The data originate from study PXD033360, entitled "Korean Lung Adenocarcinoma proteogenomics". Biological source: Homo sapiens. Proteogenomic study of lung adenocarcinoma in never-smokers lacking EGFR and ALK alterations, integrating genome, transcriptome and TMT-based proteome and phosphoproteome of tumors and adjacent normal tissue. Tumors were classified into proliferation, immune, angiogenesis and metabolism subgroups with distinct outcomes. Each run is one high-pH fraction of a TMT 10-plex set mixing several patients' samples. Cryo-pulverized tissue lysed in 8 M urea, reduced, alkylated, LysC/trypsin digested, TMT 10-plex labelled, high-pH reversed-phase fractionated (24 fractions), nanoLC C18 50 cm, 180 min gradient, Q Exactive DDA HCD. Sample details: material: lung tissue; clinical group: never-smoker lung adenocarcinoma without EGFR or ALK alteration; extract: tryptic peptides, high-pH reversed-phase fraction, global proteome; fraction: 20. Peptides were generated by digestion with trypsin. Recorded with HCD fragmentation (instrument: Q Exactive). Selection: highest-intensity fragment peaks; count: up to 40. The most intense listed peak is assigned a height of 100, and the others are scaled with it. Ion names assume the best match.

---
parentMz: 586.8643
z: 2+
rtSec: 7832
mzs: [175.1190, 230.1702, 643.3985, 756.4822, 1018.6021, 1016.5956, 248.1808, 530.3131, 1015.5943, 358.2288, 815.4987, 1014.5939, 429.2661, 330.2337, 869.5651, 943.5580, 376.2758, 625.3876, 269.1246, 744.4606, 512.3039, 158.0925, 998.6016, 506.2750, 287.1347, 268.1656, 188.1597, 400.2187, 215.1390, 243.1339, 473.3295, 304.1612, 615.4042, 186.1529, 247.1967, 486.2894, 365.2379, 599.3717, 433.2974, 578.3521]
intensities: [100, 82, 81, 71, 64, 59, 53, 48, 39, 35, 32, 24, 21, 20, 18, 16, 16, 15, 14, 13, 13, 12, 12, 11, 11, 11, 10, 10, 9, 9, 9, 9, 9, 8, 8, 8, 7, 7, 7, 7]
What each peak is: 175.1190 y1, 304.1612 y2, 744.4606 y6, 815.4987 y7, 358.2288 b1, 429.2661 b2, 530.3131 b3, 643.3985 b4, 756.4822 b5, 869.5651 b6, 998.6016 b7, 158.0925 y1-NH3, 287.1347 y2-NH3, 400.2187 y3-NH3, 512.3039 b3-H2O, 625.3876 b4-H2O, 330.2337 a1, 615.4042 a4, 578.3521 prec-NH3 2+, 215.1390 internal TL, 243.1339 internal LE, 230.1702 intact tag
Leading candidate: (+229.16)-QATLLLER, 0.99
Explained intensity: 63%; Bond coverage: 7 of 7; Neutral mass: 1171.714 Da; Order taken from the database: none